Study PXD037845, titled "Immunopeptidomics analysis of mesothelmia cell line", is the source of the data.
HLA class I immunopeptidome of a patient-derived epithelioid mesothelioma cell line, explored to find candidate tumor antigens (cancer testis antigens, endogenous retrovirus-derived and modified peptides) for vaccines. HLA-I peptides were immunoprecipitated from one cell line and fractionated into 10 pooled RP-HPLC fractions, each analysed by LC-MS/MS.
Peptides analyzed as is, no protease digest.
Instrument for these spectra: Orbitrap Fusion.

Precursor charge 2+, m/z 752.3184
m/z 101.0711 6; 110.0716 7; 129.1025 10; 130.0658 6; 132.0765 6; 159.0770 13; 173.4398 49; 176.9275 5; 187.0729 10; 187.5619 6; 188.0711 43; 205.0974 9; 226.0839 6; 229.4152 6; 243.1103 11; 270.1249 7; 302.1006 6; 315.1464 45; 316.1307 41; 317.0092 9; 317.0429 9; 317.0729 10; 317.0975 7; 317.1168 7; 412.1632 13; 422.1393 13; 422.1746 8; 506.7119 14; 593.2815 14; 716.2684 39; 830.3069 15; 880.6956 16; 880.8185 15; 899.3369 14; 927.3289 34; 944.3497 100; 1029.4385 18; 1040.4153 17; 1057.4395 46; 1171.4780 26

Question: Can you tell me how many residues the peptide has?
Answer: 12 residues long.

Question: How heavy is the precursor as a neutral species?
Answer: Result 1502.622 Da; calc: (m/z − 1.00728) × 2.

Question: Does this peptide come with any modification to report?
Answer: Modifications to report: none.

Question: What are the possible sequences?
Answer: GEDYNHNNINQW
Assignment confidence: confident

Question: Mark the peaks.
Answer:
205.0974	y1
187.0729	b2
302.1006	b3
716.2684	b6
830.3069	b7
944.3497	b8
1057.4395	b9
1171.4780	b10
315.1464	y2-H2O
316.1307	y2-NH3
927.3289	b8-NH3
1040.4153	b9-NH3
159.0770	a2
1029.4385	a9
243.1103	internal NQ
101.0711	immonium Q
110.0716	immonium H

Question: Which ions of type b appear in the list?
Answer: b2, b3, b6, b7, b8, b9 and b10.

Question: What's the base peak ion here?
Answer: The peak at m/z 944.3497 comes from b8, that is, the first 8 residues (GEDYNHNN), charge 1+.

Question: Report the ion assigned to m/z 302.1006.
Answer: What appears at m/z 302.1006 is b3, namely the first 3 residues (GED), charge 1+.

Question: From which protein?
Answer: Dynein light chain Tctex-type 3 (DYNLT3, P51808), residues 32 to 43.